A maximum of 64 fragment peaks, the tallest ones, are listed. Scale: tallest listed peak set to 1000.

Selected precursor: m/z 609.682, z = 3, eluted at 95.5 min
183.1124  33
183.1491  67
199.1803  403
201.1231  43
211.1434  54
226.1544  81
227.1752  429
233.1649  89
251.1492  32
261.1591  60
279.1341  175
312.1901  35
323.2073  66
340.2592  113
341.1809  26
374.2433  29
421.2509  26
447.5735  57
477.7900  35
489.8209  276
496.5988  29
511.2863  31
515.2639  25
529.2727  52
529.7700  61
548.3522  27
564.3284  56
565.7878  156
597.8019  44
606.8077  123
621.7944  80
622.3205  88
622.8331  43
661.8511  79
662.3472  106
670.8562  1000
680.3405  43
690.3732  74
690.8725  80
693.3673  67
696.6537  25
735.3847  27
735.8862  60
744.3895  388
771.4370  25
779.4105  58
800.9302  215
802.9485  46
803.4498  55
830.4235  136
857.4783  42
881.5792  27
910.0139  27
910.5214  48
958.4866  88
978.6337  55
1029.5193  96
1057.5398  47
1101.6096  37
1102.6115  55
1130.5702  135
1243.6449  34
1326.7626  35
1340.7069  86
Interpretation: LLLFPLTAQHENFRK
Assignment confidence: high
Molecular formula: C86H135N23O21 | Theoretical neutral mass: 1826.0203 Da | Protein's organism: Homo sapiens | Precursor neutral mass: 1826.024 Da | Order not fixed by the main ion series: N12-K15
Ions assigned:
564.3284  y4
693.3673  y5
830.4235  y6
958.4866  y7
1029.5193  y8
515.2639  y8++
1130.5702  y9
565.7878  y9++
1243.6449  y10
1340.7069  y11
670.8562  y11++
744.3895  y12++
496.5988  y12+++
800.9302  y13++
857.4783  y14++
227.1752  b2
340.2592  b3
661.8511  y11-H2O++
662.3472  y11-NH3++
735.3847  y12-H2O++
199.1803  a2
183.1491  int. PL-CO
211.1434  int. PL
233.1649  int. LF-CO
261.1591  int. LF
312.1901  int. PLT
374.2433  int. LLF
511.2863  int. PLTAQ

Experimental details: Organism(s): Homo sapiens. Conditions of this sample: run type: fraction series; material: cell lysate tryptic digest; method: 2D SCX-RP UHPLC-MS/MS, long gradients; fraction: SCX 500 mM salt step. These are HCD spectra.